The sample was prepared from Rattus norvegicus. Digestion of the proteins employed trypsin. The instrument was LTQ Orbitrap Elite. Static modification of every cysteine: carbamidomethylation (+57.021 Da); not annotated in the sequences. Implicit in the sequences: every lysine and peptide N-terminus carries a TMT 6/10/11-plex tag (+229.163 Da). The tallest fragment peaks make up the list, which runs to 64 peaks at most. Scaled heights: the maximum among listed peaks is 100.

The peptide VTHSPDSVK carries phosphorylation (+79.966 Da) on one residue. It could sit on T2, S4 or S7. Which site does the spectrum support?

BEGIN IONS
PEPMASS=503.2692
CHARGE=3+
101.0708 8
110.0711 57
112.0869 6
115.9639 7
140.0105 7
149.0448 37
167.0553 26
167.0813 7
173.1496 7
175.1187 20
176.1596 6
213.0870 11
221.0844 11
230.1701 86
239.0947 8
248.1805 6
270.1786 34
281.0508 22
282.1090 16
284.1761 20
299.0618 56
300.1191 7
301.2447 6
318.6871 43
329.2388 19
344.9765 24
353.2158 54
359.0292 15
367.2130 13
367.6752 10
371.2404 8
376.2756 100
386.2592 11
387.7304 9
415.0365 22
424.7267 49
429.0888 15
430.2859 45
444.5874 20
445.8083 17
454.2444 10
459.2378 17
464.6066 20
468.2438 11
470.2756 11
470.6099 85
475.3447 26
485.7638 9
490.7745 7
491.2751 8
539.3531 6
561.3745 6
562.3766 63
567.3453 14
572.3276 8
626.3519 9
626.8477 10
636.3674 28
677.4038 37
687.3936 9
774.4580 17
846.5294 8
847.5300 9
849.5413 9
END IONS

The modification is on S4: VTHS[Phospho]PDSVK. b3^2 at 284.1761, b2 at 430.2859 and b3 at 567.3453: consistent with S4, not with T2. The fragment evidence, y3 at 562.3766, y4 at 677.4038 and y5 at 774.4580, agrees with S4 but not with S7.

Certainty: almost certain
Peak labels:
110.0711 → immonium H
213.0870 → internal-PD
230.1701 → whole tag
282.1090 → internal-PDS-H2O
284.1761 → b3^2
300.1191 → internal-PDS
301.2447 → a1
318.6871 → b4-H3PO4^2
329.2388 → b1
367.2130 → b5-H3PO4^2
367.6752 → b4^2
376.2756 → y1
387.7304 → y5^2
424.7267 → b6-H3PO4^2
430.2859 → b2
468.2438 → b7-H3PO4^2
470.6099 → prec-H3PO4^3
475.3447 → y2
490.7745 → y7-H3PO4^2
491.2751 → y7-H3PO4^2 isotope
539.3531 → a3
562.3766 → y3
567.3453 → b3
636.3674 → b4-H3PO4
677.4038 → y4
774.4580 → y5